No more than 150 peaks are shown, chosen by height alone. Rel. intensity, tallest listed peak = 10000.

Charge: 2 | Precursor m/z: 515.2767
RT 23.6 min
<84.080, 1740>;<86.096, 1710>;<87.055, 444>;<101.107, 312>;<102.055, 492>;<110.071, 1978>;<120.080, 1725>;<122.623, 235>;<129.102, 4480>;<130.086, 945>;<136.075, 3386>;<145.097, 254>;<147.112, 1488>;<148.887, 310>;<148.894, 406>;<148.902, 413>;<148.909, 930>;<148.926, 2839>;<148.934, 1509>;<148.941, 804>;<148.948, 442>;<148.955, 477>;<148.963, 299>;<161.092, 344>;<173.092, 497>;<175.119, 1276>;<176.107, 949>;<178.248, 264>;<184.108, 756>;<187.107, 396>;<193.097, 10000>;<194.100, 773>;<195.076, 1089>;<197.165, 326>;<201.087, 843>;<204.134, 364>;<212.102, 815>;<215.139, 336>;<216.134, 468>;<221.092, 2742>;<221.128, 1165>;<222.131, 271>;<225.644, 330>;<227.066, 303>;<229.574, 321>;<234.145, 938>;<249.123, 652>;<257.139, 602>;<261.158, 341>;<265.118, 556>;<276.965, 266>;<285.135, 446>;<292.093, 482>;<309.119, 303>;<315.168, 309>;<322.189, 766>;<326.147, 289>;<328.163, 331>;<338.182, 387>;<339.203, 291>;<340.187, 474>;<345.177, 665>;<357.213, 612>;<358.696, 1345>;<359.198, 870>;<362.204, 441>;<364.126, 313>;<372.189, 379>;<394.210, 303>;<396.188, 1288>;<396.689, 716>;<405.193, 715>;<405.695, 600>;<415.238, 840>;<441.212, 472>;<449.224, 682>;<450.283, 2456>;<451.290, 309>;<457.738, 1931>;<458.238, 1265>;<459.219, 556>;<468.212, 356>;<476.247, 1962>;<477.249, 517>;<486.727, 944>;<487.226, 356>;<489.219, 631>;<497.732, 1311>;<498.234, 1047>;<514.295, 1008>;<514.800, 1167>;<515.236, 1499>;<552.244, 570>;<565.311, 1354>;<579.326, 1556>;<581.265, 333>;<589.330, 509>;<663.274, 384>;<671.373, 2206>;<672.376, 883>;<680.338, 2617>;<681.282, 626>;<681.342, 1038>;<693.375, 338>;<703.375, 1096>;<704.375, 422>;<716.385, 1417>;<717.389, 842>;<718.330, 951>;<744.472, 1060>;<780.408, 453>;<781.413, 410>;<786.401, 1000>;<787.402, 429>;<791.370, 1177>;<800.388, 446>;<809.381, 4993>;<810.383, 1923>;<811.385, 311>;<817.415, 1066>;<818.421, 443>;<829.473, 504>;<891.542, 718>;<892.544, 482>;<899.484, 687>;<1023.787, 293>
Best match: AEIHQLYR
Assignment confidence: high, 90%
Could also be: none close
Modifications: none
Precursor mass error: -1.4 ppm
Intensity explained: 15%
Cleavages seen: 5 of 7
Peak labels: 86.10 (imm L/I), 102.06 (imm E), 110.07 (imm H), 136.08 (imm Y), 173.09 (a2), 175.12 (y1), 201.09 (b2), 338.18 (y2), 358.70 (y5++), 359.20 (y5++ isotope), 415.24 (y6++), 579.33 (y4), 716.39 (y5), 717.39 (y5 isotope), 829.47 (y6)

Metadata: Sample origin: Prevotella intermedia ATCC 25611 = DSM 20706. Recorded for this sample: strain: ATCC 25611. The sample was digested using trypsin. The data come from Orbitrap Fusion Lumos.